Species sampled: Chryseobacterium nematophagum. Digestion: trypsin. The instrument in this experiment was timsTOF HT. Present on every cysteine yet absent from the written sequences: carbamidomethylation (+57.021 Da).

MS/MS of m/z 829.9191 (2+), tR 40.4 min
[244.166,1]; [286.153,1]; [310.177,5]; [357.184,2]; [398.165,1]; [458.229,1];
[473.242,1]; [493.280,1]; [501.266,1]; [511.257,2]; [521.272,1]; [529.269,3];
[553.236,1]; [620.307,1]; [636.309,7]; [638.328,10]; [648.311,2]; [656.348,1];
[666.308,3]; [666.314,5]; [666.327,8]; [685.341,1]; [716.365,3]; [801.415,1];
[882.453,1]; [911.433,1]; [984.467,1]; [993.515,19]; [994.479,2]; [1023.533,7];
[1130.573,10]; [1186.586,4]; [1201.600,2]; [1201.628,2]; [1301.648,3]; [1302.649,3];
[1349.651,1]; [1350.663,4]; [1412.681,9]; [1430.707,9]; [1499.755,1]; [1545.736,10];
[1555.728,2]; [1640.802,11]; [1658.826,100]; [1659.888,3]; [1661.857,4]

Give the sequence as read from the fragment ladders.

Neutral mass 1657.824 Da (precursor m/z 829.9191, 2+).

y series (read from the C-terminus; start 19.018, water plus a proton):
y2 310.177: +291.159 = a gap, perhaps K + Y
y3 473.242: +163.065 = Y
y4 636.309: +163.067 = Y
y? 993.515: +357.206 = an open gap
y? 1130.573: +137.058 = H
y? 1201.600: +71.027 = A
y? 1302.649: +101.049 = T
y? 1430.707: +128.058 = Q
y? 1545.736: +115.029 = D
From the last y ion up to MH+: 113.09 = L/I

Take a proton (1.007) as the start and read the b series from the N-terminus:
b? 458.229: +457.222 = an open gap
b? 529.269: +71.040 = A
b? 666.314: +137.045 = H
b? 1023.533: +357.219 = an open gap
b? 1186.586: +163.053 = Y
b? 1349.651: +163.065 = Y
From the final b ion to the whole peptide (MH+ minus water): 291.17 = a gap, perhaps K + Y

The steps fix LDQTAH{357.219}YY{291.159}, where a mass stands for residues that they leave open. Read L as L or I.

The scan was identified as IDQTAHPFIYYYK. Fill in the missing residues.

357.219 = PFI (calculated 357.205)
291.159 = YK (calculated 291.158)
The peptide's calculated mass is 1657.814 Da.

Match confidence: very high, 99%
Peak annotations: 1658.826 = precursor, 993.515 = y7, 1545.736 = y12, 638.328 = a6, 1130.573 = y8, 1412.681 = y11-H2O, 1430.707 = y11, 666.327 = b11-H2O++, 1023.533 = b9, 636.309 = y4, 666.314 = b6, 310.177 = y2, 1186.586 = b10, 1302.649 = y10, 529.269 = b5, 511.257 = b5-H2O, 1201.600 = y9, 648.311 = b6-H2O, 1349.651 = b11, 458.229 = b4, 473.242 = y3, 501.266 = a5